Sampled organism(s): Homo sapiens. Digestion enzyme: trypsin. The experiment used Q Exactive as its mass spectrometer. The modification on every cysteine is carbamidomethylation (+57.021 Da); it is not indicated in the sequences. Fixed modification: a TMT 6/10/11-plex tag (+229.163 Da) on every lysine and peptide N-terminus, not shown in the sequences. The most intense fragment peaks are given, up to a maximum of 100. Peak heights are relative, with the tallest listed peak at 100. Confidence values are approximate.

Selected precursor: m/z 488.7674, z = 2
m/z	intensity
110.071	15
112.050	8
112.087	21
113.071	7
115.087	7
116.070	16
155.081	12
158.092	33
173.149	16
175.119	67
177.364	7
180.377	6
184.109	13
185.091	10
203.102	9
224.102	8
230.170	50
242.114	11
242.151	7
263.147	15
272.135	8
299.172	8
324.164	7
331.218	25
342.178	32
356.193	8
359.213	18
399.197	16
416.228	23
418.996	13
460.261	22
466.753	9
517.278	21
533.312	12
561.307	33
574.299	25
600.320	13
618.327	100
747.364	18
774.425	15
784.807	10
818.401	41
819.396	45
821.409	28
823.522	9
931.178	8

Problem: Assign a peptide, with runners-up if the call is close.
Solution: ETTGPSR
Conf.: good

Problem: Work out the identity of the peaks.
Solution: 618.327 is b_4, 175.119 is y_1, 230.170 is whole tag, 561.307 is b_3, 158.092 is y_1-NH3, 342.178 is y_3-NH3, 331.218 is a_1, 416.228 is y_4, 460.261 is b_2, 112.087 is imm R-NH3, 517.278 is y_5, 359.213 is b_1, 399.197 is y_4-NH3, 600.320 is b_4-H2O, 533.312 is a_3, 155.081 is int(GP), 242.114 is int(GPS), 185.091 is int(PS), 203.102 is int(TT), 224.102 is int(GPS-H2O)

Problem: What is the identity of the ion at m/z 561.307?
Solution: m/z 561.307 is b_3: the first 3 residues (ETT), charge 1+.

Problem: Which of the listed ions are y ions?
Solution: y1, y4 and y5.